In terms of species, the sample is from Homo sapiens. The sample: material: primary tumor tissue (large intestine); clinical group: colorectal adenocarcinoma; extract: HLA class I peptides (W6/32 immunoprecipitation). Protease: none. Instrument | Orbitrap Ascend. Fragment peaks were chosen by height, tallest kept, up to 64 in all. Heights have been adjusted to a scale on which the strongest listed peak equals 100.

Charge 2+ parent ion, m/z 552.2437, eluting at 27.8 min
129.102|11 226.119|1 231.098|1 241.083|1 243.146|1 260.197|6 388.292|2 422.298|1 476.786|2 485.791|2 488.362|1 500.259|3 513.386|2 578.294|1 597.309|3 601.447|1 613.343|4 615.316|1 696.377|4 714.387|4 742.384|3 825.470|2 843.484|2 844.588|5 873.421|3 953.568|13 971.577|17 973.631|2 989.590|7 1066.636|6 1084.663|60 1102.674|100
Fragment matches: 613.34 = y5, 873.42 = y7, 742.38 = y6, 500.26 = y4
Shortlist:
1. DDMEITRSH | very likely, 90%
Modifications: none
Formula: C43H70N14O18S
Calculated monoisotopic mass: 1102.4713 Da
Precursor mass error: +1.4 ppm
Share of listed intensity explained: 5%
Source protein: Outer kinetochore KNL1 complex subunit KNL1 (KNL1, Q8NG31)